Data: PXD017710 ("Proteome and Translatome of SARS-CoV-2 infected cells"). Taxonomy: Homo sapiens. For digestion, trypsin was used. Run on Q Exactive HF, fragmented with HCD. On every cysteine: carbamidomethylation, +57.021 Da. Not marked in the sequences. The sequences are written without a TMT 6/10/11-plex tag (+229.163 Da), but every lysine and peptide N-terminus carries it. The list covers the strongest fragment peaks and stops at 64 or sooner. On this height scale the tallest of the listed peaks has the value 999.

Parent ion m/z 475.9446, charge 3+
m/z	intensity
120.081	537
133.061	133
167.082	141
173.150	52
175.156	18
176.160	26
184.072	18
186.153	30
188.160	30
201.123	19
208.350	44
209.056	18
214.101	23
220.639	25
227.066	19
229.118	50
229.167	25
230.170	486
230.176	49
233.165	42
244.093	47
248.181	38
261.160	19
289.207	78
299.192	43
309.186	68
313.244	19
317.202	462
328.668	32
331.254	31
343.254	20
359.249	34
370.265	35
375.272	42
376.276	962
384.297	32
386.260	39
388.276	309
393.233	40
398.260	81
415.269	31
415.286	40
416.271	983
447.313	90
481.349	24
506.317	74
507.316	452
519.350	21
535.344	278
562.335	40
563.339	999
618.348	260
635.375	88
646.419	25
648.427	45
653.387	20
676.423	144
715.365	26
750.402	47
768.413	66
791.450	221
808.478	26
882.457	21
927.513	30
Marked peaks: y1 at 376.276, y2 at 507.316, y3 at 635.375, y4 at 750.402, b1 at 317.202, b2 at 416.271, b3 at 563.339, b4 at 676.423, b5 at 791.450, y1-NH3 at 359.249, y3-NH3 at 618.348, b2-H2O at 398.260, a1 at 289.207, a2 at 388.276, a3 at 535.344, a4 at 648.427, int LD-CO at 201.123, int LD at 229.118, int FL-CO at 233.165, int DQ at 244.093, int FL at 261.160, immonium F at 120.081, cleaved tag at 230.170
Peptide: SVFLDQMK (99%)
Modifications: only the fixed ones; Chemical formula: C59[13C]8H110N12[15N]2O17S; Monoisotopic mass: 1424.8103 Da; Error: +1.2 ppm; Share of listed intensity explained: 80%; From protein: eIF5-mimic protein 1 (BZW2, Q9Y6E2); Species: Homo sapiens; Measured neutral mass: 1424.812 Da; Order taken from the database: none